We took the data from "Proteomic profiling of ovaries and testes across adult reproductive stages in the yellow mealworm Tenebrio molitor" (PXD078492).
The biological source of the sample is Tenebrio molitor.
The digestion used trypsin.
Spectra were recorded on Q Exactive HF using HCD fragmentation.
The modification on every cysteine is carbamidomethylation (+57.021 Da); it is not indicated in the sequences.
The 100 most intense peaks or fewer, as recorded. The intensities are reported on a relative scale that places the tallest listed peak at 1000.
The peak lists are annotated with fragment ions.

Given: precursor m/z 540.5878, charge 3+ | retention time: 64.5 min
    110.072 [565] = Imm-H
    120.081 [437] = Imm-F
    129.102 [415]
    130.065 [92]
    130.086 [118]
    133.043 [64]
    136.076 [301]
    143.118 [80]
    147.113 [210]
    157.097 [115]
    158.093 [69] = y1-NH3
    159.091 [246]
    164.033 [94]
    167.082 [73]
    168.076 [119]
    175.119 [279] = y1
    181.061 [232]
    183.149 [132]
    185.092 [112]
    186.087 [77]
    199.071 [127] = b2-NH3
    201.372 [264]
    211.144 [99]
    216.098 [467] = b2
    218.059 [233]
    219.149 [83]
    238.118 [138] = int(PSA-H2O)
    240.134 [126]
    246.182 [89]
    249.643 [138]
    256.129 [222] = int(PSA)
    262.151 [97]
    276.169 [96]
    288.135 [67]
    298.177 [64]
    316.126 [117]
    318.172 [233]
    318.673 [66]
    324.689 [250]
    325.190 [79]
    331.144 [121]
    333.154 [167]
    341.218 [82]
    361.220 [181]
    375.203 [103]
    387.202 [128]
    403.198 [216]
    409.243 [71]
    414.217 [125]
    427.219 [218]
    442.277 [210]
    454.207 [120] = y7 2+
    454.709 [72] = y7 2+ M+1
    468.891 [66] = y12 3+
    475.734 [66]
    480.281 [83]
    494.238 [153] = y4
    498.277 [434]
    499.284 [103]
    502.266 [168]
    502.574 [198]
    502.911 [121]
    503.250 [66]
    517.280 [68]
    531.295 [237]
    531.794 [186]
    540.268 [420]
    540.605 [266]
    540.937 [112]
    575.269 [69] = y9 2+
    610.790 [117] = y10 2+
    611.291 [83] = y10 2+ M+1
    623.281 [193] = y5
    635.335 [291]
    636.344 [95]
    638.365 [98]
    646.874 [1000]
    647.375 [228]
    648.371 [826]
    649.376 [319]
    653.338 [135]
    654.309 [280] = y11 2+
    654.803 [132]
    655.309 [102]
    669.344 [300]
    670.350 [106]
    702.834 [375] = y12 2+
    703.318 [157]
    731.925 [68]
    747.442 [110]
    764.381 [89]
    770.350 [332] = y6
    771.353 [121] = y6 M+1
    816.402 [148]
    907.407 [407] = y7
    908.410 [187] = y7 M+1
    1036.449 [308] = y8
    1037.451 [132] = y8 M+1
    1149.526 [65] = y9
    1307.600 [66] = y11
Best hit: SQPSALEHFETSMR - firm, 99%
Elemental formula: C68H106N20O24S | Calculated mass: 1618.7410 Da | Precursor mass error: +0.4 ppm | Explained intensity: 30% | Bonds covered: 10 of 13 | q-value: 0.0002 | Stretches of unproven order: S1-Q2, T11-M13